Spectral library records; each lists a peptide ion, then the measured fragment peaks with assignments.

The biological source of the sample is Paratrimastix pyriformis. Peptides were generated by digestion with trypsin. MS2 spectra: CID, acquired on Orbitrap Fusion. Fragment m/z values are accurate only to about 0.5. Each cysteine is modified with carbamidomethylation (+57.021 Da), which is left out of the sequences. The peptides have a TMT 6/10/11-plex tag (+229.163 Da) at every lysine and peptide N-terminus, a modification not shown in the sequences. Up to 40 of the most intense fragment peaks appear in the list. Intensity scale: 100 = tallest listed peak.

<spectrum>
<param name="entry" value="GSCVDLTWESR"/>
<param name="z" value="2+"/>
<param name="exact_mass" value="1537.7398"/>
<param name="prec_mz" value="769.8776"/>
<peak_mz>262.09 459.52 635.52 662.32 669.85 673.04 678.37 687.14 695.65 704.20 725.16 726.15 737.80 739.00 739.61 742.24 745.75 748.48 751.73 752.71 755.35 758.10 760.95 791.49 837.95 861.25 917.41 918.28 962.39 967.61 1005.45 1019.51 1077.29 1148.55 1277.73 1364.73 1381.86 1382.90 1383.73 1384.69</peak_mz>
<h>7 15 10 7 7 7 6 6 23 7 12 9 100 11 14 11 11 71 12 11 13 24 52 40 8 9 18 12 11 7 7 7 8 7 14 6 10 7 7 9</h>
<ion>"y2" "" "" "" "" "" "y5" "" "" "" "" "" "" "" "" "" "" "b5" "" "" "" "" "p-H2O++" "y6" "" "" "" "" "b7" "" "y8" "" "" "" "b9" "b10" "" "" "" ""</ion>
</spectrum>
Probability: 99%

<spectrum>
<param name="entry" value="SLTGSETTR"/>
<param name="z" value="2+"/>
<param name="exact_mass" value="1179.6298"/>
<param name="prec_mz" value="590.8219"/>
<peak_mz>175.15 230.28 259.18 317.26 377.23 402.40 430.36 444.29 494.83 531.32 537.46 551.09 558.67 559.75 564.26 568.77 569.78 573.03 575.72 581.81 650.25 675.35 751.28 776.29 786.40 793.48 804.45 805.52 864.53 887.51 905.53 951.46 962.45 988.53 1006.50 1022.56 1023.54 1024.59 1025.56 1026.65</peak_mz>
<h>12 17 7 19 40 8 21 7 18 17 13 6 15 15 6 78 19 17 11 100 18 17 28 9 8 6 69 6 21 7 24 24 6 9 19 28 33 11 28 26</h>
<ion>"y1" "" "y2-NH3" "b1" "y3" "a2" "b2" "" "" "b3" "" "" "" "" "" "" "" "" "" "p-H2O++" "y6" "b5" "y7" "" "b6-H2O" "" "b6" "b6 M+1" "y8" "b7-H2O" "b7" "" "" "b8-H2O" "b8" "" "" "" "" ""</ion>
</spectrum>
Probability: 99%

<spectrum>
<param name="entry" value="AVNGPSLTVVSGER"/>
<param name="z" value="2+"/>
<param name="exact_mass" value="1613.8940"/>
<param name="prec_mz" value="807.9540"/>
<peak_mz>230.30 273.31 301.29 372.24 400.34 514.32 515.27 526.30 571.38 572.39 708.35 747.39 786.51 787.63 790.53 793.45 799.70 801.03 869.60 970.54 1044.59 1045.67 1068.69 1069.78 1101.66 1102.62 1167.86 1168.77 1215.75 1216.76 1314.88 1315.85 1386.92 1441.92 1444.02 1457.97 1458.91 1459.97 1460.94 1462.05</peak_mz>
<h>8 10 25 7 21 25 9 6 13 6 11 6 16 12 9 7 100 7 7 7 12 23 6 11 17 28 9 16 20 45 8 25 12 17 7 8 8 8 30 26</h>
<ion>"" "a1" "b1" "a2" "b2" "b3" "b3 M+1" "" "b4" "b4 M+1" "" "y7" "" "" "" "" "" "" "" "" "y10" "" "b9" "" "y11" "" "b10" "" "y12" "" "y13" "" "" "" "" "" "" "" "" ""</ion>
</spectrum>
Probability: 99%